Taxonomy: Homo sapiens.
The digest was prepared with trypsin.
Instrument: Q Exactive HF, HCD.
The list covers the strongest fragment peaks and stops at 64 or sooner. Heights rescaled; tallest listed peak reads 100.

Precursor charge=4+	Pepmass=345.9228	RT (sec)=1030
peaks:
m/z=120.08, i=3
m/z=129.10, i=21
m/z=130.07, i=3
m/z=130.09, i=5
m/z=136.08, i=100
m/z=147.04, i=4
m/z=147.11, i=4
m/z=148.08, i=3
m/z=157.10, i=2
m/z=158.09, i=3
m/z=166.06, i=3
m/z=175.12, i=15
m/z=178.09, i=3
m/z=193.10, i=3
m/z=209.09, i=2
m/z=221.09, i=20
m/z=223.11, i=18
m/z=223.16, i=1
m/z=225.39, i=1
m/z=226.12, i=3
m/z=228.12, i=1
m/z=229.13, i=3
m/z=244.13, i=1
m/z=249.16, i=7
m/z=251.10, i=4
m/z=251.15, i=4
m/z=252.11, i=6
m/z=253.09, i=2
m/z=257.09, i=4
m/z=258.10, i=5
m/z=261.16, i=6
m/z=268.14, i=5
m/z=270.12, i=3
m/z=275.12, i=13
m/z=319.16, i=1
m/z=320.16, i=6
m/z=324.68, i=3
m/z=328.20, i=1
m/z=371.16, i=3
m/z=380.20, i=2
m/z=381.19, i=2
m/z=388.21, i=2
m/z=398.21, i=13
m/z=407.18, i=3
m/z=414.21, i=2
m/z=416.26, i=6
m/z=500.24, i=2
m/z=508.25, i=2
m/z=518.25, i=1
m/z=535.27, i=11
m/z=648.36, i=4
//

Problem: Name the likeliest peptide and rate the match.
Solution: YGVYSYIHHNK
Reliability: 0.99

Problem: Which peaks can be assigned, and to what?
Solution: {"129.10": "y1-H2O", "130.09": "y1-NH3", "136.08": "immonium Y", "147.11": "y1", "157.10": "int(GV)", "193.10": "a2", "221.09": "b2", "223.11": "int(YS-CO)", "223.16": "int(IH-CO)", "244.13": "y2-NH3", "251.10": "int(YS)", "251.15": "int(IH)", "252.11": "int(HN)", "261.16": "y2", "268.14": "y4^2", "275.12": "int(HH)", "320.16": "b3", "324.68": "y5^2", "380.20": "y3-H2O", "381.19": "y3-NH3", "388.21": "int(IHH)", "398.21": "y3", "414.21": "int(YIH)", "535.27": "y4", "648.36": "y5"}

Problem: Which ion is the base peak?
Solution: m/z 136.08: immonium Y, the immonium ion of tyrosine.

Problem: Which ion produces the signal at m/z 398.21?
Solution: You are looking at y3 at m/z 398.21, which corresponds to the last 3 residues (HNK), charge 1+.

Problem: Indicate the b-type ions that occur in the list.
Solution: b2 and b3.

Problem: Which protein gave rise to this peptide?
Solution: Mannan-binding lectin serine protease 1 (MASP1, P48740), residues 678 to 688.